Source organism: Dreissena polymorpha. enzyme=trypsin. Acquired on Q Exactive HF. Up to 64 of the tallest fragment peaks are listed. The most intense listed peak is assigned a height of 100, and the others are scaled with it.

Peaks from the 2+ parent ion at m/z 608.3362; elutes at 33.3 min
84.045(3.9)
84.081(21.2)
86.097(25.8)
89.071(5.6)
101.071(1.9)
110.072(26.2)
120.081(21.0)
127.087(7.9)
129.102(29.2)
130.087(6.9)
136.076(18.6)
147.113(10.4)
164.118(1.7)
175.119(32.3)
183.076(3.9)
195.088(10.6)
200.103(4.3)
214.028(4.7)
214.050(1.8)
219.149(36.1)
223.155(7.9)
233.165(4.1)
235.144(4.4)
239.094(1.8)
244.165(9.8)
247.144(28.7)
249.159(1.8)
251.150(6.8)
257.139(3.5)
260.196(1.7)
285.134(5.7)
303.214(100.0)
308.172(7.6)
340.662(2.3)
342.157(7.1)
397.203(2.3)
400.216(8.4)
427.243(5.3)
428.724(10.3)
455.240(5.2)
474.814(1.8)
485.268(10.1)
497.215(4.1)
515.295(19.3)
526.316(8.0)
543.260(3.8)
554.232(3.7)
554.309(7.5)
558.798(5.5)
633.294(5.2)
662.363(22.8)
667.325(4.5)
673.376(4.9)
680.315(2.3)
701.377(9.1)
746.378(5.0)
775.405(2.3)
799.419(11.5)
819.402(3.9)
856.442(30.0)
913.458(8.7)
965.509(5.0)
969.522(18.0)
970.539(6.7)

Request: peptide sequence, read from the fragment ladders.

The 2+ precursor ion, m/z 608.3362, has neutral mass 1214.658 Da.

y ladder, read from the C-terminal end, beginning with water plus a proton (19.018):
y1 175.119: +156.101 = R
y2 303.214: +128.095 = K
y4 515.295: +212.081 = maybe D + P; order not shown
y5 662.363: +147.068 = F
y6 799.419: +137.056 = H
y7 856.442: +57.023 = G
y8 969.522: +113.080 = L/I
Whole peptide (MH+) minus the last y ion: 246.14 = maybe F + V; order not shown

b ladder, read from the N-terminal end, beginning with a proton (1.007):
b2 247.144: +246.137 = maybe F + V; order not shown
b ion 554.309: +307.165 = an unresolved gap
b ion 701.377: +147.068 = F
b ion 913.458: +212.081 = maybe D + P; order not shown
The gap from the last b ion to the whole peptide (MH+, less water) is 284.20, which corresponds to maybe K + R; order not shown

So far the sequence reads [246.137 Da]LGHF[212.081 Da]KR, with masses in place of the unread parts. Each L may be isoleucine.

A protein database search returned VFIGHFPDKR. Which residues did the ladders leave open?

VF weighs 246.137, for the gap of 246.137.
PD weighs 212.080, for the gap of 212.081.
Peptide mass: 1214.656 Da (calculated).

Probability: 99%
Fragment matches:
* 303.214 = y2
* 219.149 = a2
* 175.119 = y1
* 856.442 = y7
* 247.144 = b2
* 110.072 = Imm-H
* 86.097 = Imm-L/I
* 662.363 = y5
* 84.081 = Imm-K-NH3
* 120.081 = Imm-F
* 515.295 = y4
* 969.522 = y8
* 799.419 = y6
* 195.088 = int GH
* 428.724 = y7^2
* 485.268 = y8^2
* 701.377 = b6
* 913.458 = b8
* 400.216 = y6^2
* 526.316 = a5
* 308.172 = int IGH
* 554.309 = b5
* 342.157 = int GHF
* 285.134 = int HF
* 558.798 = y9^2
* 455.240 = int FIGH
* 497.215 = int HFPD
* 257.139 = int HF-CO